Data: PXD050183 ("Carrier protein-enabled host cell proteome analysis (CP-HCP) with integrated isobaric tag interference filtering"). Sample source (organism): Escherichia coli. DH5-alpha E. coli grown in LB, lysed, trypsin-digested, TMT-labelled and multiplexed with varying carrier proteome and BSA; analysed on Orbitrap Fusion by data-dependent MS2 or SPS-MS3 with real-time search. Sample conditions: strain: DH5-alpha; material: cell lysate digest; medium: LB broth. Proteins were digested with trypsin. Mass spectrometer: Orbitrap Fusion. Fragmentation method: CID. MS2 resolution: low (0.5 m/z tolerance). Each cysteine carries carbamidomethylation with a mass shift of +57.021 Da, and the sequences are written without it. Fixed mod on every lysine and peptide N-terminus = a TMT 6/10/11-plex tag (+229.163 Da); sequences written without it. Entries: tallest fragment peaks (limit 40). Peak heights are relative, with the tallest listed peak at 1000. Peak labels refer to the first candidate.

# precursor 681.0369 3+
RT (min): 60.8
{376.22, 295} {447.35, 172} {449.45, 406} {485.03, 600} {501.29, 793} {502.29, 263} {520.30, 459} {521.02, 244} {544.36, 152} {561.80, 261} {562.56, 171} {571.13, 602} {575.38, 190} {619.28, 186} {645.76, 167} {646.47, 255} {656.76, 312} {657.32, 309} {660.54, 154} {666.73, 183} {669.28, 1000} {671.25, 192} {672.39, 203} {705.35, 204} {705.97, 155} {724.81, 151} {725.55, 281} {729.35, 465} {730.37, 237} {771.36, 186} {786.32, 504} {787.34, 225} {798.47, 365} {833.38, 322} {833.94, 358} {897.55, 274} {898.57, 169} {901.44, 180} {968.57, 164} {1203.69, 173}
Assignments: y4 501.29, b10^2+ 571.13, b8^2+ 485.03, y7 786.32, y6 729.35, b9^2+ 520.30, b7^2+ 449.45, b6 798.47, b12^2+ 656.76, b7 897.55, y4 isotope 502.29, b10-H2O^2+ 561.80, y6 isotope 730.37, y7 isotope 787.34, b13^2+ 705.35, b14^2+ 771.36, y8 901.44, b7 isotope 898.57, b8 968.57
Sequence: DGAILVVAATDGPMPQTR (probable)
Mods: only the fixed ones
Chemical formula: C85[13C]4H150N23[15N]O28S
Precursor mass error: +0.6 ppm
Intensity explained: 56%
Cleavages seen: 9 of 17
Protein: Elongation factor Tu (tufA, P0A6N3)
Location: 100-117
Measured neutral mass: 2040.089 Da
Termini: one end was not made by the enzyme